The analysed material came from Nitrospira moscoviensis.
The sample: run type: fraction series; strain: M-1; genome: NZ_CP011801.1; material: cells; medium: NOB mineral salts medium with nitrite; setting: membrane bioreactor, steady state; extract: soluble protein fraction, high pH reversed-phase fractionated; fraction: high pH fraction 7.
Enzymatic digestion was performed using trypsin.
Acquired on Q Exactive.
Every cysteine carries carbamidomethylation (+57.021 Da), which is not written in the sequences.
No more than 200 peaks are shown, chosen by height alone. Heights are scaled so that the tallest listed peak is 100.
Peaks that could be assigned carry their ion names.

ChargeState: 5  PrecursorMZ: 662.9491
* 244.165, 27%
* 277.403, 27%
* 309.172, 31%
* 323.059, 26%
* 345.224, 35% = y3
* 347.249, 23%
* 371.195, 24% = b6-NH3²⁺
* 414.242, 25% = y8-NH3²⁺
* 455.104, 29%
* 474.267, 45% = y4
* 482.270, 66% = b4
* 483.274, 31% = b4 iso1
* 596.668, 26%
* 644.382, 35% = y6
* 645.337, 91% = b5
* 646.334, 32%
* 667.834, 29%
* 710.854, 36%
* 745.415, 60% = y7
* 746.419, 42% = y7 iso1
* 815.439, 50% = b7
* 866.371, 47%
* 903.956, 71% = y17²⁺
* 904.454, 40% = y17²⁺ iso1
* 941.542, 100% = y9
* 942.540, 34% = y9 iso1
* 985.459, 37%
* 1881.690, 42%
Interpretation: LRPDYIGFGPIFKPGSKEDHDPVTGIEGLR 90%
Chemical formula: C151H232N40O44
Calculated monoisotopic mass: 3309.7146 Da
Precursor error: -1.7 ppm
Matched intensity: 65%
Bonds covered: 9 of 29
From protein: Thiamine-phosphate synthase (thiE, A0A0K2GC15)
Location: 124-153
Organism: Nitrospira moscoviensis
Observed mass: 3309.709 Da
Residues the ladder does not order: L1-D4, I6-G7, F8-K13, P14-D21, P22-V23, G25-I26, G28-R30